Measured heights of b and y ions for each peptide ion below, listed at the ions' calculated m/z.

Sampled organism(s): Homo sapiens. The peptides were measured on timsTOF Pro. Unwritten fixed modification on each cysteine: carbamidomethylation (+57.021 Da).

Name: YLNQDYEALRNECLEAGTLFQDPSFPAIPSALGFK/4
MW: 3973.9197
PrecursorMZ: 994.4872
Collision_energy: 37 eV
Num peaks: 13
360.208 100 y7^2+
391.198 40 b3
464.287 44 y4
500.795 39 y10^2+
666.372 38 y13^2+
719.409 29 y7
723.885 43 y14^2+
835.367 29 b13^2+
956.431 18 b15^2+
1000.583 21 y10
1070.984 30 b18^2+
1110.510 26 b9
1147.651 16 y11

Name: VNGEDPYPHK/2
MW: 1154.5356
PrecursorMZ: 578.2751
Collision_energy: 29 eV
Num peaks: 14
214.119 68 b2
271.140 100 b3
284.172 40 y2
381.224 42 y3
400.183 28 b4
515.210 50 b5
544.288 70 y4
641.341 58 y5
756.367 17 y6
775.326 38 b7
885.410 29 y7
942.432 38 y8
1009.437 20 b9
1056.474 44 y9

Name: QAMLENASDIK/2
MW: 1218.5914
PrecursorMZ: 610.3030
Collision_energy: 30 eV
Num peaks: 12
260.197 54 y2
331.143 38 b3
444.228 32 b4
462.256 20 y4
533.293 48 y5
647.336 100 y6
758.350 19 b7
776.378 64 y7
889.463 79 y8
1020.503 24 y9
1073.493 28 b10
1091.540 10 y10

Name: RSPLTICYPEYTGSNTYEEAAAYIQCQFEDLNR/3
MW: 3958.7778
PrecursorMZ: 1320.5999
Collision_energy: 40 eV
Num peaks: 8
289.162 72 y2
517.273 50 y4
793.384 53 y6
921.442 38 y7
1060.473 32 y17^2+
1209.532 100 y9
1290.569 14 y22^2+
1322.616 68 y10

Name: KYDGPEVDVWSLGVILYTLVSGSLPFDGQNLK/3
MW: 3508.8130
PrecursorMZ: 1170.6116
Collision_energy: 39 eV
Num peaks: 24
374.240 57 y3
502.298 28 y4
559.320 85 y5
674.347 41 y6
695.338 29 b12^2+
821.415 51 y7
829.925 70 b15^2+
869.954 74 y16^2+
886.467 48 b16^2+
918.468 43 y8
967.999 100 b17^2+
1018.522 81 b18^2+
1031.552 60 y9
1075.064 54 b19^2+
1118.584 22 y10
1124.599 49 b20^2+
1168.115 72 b21^2+
1175.605 6 y11
1196.625 44 b22^2+
1240.141 71 b23^2+
1262.638 53 y12
1296.683 52 b24^2+
1361.706 26 y13
1446.690 40 b13

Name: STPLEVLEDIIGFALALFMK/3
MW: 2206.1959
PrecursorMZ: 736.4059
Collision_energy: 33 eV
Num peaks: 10
538.306 51 y4
612.365 100 y11^2+
627.335 62 b6
722.427 14 y6
793.464 63 y7
869.461 44 b8
940.532 39 y8
984.488 66 b9
997.554 88 y9
1097.573 9 b10

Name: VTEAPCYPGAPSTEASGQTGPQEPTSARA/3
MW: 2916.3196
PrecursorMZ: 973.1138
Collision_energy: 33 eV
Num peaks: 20
317.193 58 y3
401.203 63 b4
478.743 46 y9^2+
498.256 51 b5
505.273 37 y5
507.254 67 y10^2+
602.326 100 y6
658.286 51 b6
731.368 12 y7
821.350 49 b7
859.427 29 y8
936.440 42 y19^2+
956.480 33 y9
1000.469 56 y21^2+
1013.501 45 y10
1046.461 34 b10
1048.996 47 y22^2+
1114.549 67 y11
1130.527 30 y23^2+
1259.069 68 y25^2+

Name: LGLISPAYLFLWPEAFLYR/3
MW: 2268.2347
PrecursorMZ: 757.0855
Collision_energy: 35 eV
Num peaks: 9
338.182 62 y2
448.237 93 y7^2+
541.277 100 y8^2+
581.366 28 b6
598.335 44 y4
652.403 52 b7
815.466 58 b8
895.467 33 y7
1081.547 48 y8